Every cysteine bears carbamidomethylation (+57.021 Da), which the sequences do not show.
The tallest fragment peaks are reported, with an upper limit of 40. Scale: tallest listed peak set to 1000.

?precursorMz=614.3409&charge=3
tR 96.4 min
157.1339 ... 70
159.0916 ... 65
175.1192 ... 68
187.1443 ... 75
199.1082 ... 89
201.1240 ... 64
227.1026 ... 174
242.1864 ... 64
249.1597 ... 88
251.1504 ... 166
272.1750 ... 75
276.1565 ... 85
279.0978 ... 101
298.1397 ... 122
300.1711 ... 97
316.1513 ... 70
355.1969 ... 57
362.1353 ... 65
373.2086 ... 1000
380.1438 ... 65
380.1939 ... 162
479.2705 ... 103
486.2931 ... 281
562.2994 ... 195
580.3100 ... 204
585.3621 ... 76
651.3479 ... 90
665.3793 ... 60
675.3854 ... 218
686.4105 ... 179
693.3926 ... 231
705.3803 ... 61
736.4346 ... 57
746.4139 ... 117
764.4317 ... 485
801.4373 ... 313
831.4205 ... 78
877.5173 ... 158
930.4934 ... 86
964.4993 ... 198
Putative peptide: LHEVTIALYDTVLPEK (confidence 0.99)
PTMs: none; Elemental formula: C85H137N19O26; Precursor error: +1.4 ppm; Explained intensity: 82%; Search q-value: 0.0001; Protein match: p23-like protein (692504, Q5CCL6); Residues: 52-67; Organism: Bombyx mori; Residues the ladder does not order: L1-H2, V4-T5, E15-K16
What each peak is:
- int PE-CO, 199.11
- int VT, 201.12
- int PE, 227.10
- b2, 251.15
- y2, 276.16
- int YD, 279.10
- int DTV-H2O, 298.14
- int DTV, 316.15
- y3-H2O, 355.20
- int YDT-H2O, 362.14
- y3, 373.21
- int YDT, 380.14
- b3, 380.19
- y4, 486.29
- b5-H2O, 562.30
- b5, 580.31
- y5, 585.36
- b6-H2O, 675.39
- y6, 686.41
- b6, 693.39
- a7, 736.43
- b7-H2O, 746.41
- b7, 764.43
- y7, 801.44
- b8, 877.52
- y8, 964.50

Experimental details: The sample was sourced from Bombyx mori. Recorded for this sample: material: whole animal; time: egg, freshly laid (white); stage: egg. The digestion used trypsin. The instrument was Orbitrap Exploris 480, and the fragmentation method was HCD.